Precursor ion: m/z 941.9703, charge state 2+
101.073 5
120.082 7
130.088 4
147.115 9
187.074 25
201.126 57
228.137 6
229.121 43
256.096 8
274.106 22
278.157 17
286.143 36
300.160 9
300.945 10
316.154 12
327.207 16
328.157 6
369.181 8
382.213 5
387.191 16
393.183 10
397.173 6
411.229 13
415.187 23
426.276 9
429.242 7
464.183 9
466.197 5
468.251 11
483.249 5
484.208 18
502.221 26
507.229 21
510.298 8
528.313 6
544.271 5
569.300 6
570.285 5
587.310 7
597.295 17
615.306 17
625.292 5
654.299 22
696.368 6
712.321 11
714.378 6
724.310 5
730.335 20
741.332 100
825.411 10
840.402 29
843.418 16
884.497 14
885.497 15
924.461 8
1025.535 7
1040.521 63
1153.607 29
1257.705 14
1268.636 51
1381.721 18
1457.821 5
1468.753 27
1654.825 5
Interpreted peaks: 147.115 (y1 +K); 278.157 (y2 +M); 393.183 (y3 +D); 507.229 (y4 +N); 654.299 (y5 +F); 741.332 (y6 +S); 840.402 (y7 +V); 1040.521 (y9 +VT); 1153.607 (y10 +L); 1268.636 (y11 +D); 1381.721 (y12 +L); 1468.753 (y13 +S); 1654.825 (y15 +GE); 229.121 (b2 +DL); 286.143 (b3 +G); 415.187 (b4 +E); 502.221 (b5 +S); 615.306 (b6 +L); 730.335 (b7 +D); 843.418 (b8 +L); 130.088 (y1-NH3); 724.310 (y6-NH3); 397.173 (b4-H2O); 484.208 (b5-H2O); 597.295 (b6-H2O); 712.321 (b7-H2O); 825.411 (b8-H2O); 1025.535 (b10-H2O); 201.126 (a2); 387.191 (a4); 587.310 (a6); 187.074 (int GE); 256.096 (int GES-H2O); 274.106 (int GES); 300.160 (int LGE); 316.154 (int SLD); 429.242 (int SLDL); 464.183 (int SFND); 120.082 (imm(F))
Proposed peptide: DLGESLDLVTVSFNDMK
Match confidence: high
Theoretical neutral mass: 1881.9030 Da | Precursor mass error: +12.2 ppm | Backbone bonds with an ion: 14 of 16 | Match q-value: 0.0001 | Residues the ladder does not order: D1-L2, V9-T10

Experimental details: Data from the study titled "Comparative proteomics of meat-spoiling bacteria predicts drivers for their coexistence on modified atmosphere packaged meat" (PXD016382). The sample: material: bacterial cells; medium: meat simulation medium; time: exponential growth phase. The digest was prepared with trypsin. Spectra were acquired by HCD fragmentation; the instrument was Q Exactive HF-X.